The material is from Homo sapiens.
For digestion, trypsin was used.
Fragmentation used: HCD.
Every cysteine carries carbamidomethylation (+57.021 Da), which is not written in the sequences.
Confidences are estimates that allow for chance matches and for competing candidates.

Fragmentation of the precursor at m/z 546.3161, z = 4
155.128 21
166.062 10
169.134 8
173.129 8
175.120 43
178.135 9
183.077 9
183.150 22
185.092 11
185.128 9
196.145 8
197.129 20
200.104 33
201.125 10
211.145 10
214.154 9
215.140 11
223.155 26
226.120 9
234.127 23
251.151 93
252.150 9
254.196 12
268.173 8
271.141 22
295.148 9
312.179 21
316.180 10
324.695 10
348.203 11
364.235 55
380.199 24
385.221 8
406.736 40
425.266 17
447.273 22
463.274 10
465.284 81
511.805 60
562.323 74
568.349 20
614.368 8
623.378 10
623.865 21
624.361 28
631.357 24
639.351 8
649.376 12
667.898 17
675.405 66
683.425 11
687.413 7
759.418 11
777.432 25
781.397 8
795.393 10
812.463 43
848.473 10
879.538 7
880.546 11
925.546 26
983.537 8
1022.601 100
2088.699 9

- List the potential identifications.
  LHLTPSQAAQLPLHLHLHR
ID confidence: 0.99

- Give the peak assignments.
  y8 = 1022.601, b2 = 251.151, b4 = 465.284, y4 = 562.323, y5 = 675.405, y8++ = 511.805, b3 = 364.235, y6 = 812.463, y1 = 175.120, y6++ = 406.736, int(QA) = 200.104, b17+++ = 624.361, a2 = 223.155, y7 = 925.546, b7 = 777.432, b6-H2O = 631.357, b4-H2O = 447.273, int(LP-CO) = 183.150, int(QAA) = 271.141, y10-NH3++ = 623.865, y2 = 312.179, int(LT-H2O) = 197.129, y9++ = 568.349, y11++ = 667.898, y3 = 425.266, b6 = 649.376, b7-H2O = 759.418, int(PLH) = 348.203, int(LT) = 215.140, int(PS) = 185.092, b6-H2O++ = 316.180, int(LP) = 211.145, b8 = 848.473, y7++ = 463.274, y2-NH3 = 295.148

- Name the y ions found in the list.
  y1, y2, y3, y4, y5, y6, y7, y8, y9 and y11.

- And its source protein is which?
  Mitochondrial mRNA pseudouridine synthase RPUSD3 (RPUSD3, Q6P087), residues 298 to 316.

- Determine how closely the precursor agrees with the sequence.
  Error in ppm: +3.2 (calculated m/z 546.3144).